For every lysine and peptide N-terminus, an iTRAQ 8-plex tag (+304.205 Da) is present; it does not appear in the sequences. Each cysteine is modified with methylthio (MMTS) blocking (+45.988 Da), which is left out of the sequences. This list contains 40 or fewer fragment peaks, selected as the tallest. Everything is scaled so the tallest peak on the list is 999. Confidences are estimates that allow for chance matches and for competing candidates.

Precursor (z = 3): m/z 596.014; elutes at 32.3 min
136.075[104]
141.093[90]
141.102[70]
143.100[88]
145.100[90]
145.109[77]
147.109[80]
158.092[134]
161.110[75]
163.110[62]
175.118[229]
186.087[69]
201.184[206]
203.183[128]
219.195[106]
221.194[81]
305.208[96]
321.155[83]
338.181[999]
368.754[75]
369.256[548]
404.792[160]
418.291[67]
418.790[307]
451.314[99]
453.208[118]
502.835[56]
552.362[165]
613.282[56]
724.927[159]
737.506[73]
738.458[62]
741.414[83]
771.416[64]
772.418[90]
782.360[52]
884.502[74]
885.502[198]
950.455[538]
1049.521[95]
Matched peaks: 136.075 immonium Y; 158.092 y1-NH3; 175.118 y1; 305.208 cleaved tag; 321.155 y2-NH3; 338.181 y2; 369.256 b1++; 418.790 b2++; 453.208 y3; 502.835 b4++; 613.282 internal-PATLDD; 724.927 b8++; 737.506 b1; 782.360 y6; 950.455 y8; 1049.521 y9
Assignment: KVPATLDDYR
Chance of being right: 0.99
PTMs: only the fixed ones
Monoisotopic mass: 1785.0246 Da
Bond coverage: 6 of 9
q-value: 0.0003

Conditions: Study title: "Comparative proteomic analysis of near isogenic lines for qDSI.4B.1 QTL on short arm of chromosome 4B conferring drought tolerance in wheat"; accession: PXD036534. The analysed material came from Triticum aestivum. Sample details: strain: near-isogenic line pair qDSI.4B.1-8; material: flag leaf; time: 7 days after anthesis; fraction: 8. Digested with trypsin. The spectra were recorded on Q Exactive HF.